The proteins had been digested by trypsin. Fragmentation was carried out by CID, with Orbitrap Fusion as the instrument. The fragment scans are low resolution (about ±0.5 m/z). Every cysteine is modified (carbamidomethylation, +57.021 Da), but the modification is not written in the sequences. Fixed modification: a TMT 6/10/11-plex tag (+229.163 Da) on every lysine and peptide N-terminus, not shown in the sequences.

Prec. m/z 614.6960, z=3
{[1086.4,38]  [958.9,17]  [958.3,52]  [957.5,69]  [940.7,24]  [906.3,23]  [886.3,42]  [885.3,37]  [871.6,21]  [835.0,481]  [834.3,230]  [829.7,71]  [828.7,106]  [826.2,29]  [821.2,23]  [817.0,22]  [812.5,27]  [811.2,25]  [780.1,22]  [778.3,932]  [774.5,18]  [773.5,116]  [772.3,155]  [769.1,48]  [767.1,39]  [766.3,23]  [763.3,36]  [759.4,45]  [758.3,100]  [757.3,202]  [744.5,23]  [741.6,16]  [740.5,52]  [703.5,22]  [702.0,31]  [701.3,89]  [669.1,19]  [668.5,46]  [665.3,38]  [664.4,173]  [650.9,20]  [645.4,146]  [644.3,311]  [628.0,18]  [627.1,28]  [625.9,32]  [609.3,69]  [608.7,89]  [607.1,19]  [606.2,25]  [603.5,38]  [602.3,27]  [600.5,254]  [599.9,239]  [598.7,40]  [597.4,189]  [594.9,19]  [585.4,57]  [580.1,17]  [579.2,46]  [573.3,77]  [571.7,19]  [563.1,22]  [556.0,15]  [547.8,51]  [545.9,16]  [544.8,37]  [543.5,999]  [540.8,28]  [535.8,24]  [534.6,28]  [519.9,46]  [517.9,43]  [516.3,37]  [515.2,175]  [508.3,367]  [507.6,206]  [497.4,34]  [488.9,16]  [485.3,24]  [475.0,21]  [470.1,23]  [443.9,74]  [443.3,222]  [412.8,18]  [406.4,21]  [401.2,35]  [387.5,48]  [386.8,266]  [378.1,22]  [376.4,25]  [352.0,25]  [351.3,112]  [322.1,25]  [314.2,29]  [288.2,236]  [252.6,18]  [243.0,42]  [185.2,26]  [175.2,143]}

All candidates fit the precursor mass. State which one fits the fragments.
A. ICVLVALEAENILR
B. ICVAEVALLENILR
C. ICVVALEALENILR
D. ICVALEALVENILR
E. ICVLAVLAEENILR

Chosen: C (ICVVALEALENILR). b and y ions with a match: 8 for A, 8 for B, 14 for C, 7 for D and 10 for E.

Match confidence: high, 99%
Matched peaks: 175.2 is y1; 288.2 is y2; 351.3 is b4++; 386.8 is b5++; 401.2 is y3; 443.3 is b6++; 507.6 is b7++; 515.2 is y4; 516.3 is y4 isotope; 543.5 is b8++; 599.9 is b9++; 602.3 is b3; 608.7 is parent-H2O+++; 644.3 is y5; 645.4 is y5 isotope; 664.4 is b10++; 701.3 is b4; 757.3 is y6; 758.3 is y6 isotope; 772.3 is b5; 778.3 is b12++; 828.7 is y7; 829.7 is y7 isotope; 834.3 is b13++; 957.5 is y8